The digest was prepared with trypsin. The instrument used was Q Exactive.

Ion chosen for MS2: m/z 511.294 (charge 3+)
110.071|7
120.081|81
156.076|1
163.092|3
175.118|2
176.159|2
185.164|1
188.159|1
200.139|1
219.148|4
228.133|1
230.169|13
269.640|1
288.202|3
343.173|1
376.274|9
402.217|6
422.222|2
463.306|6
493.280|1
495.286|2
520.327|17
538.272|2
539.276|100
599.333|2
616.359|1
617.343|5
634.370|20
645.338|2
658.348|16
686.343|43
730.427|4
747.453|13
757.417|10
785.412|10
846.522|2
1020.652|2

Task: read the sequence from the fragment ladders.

Given a precursor m/z of 511.294 and a charge of 3+, the neutral mass equals 1530.860 Da.

y ladder, starting at 19.018 for water plus a proton, read from the C-terminus:
y1 376.274: +357.256 = K(+229.16)
y2 463.306: +87.032 = S
y3 520.327: +57.021 = G
y4 634.370: +114.043 = N
y5 747.453: +113.083 = L/I
y6 846.522: +99.069 = V
The whole peptide (MH+) lies 685.35 above the last y ion, matching residues left unassigned

b series read N-terminus first; origin at a proton (1.007):
b2 402.217: +401.210 = a mass that would fit D + G, after taking off the terminal +229.16
b3 539.276: +137.059 = H
b4 686.343: +147.067 = F
b5 785.412: +99.069 = V

These steps get as far as [gap 401.210]HFVLNGSK(tmt), leaving the gaps open. L stands for leucine or isoleucine, which have the same mass.

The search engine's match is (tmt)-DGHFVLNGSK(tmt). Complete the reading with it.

401.210 = (tmt)-DG (calculated 401.211)
Its calculated mass is 1530.856 Da, and the precursor gives 1530.860.

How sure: 99%
Peak assignments: y_1 at 376.274 | y_2 at 463.306 | y_3 at 520.327 | y_4 at 634.370 | y_5 at 747.453 | y_6 at 846.522 | b_2 at 402.217 | b_3 at 539.276 | b_4 at 686.343 | b_5 at 785.412 | y_4-H2O at 616.359 | y_4-NH3 at 617.343 | y_5-NH3 at 730.427 | a_4 at 658.348 | a_5 at 757.417 | LN-CO internal at 200.139 | LN internal at 228.133 | H immonium at 110.071 | F immonium at 120.081 | intact tag at 230.169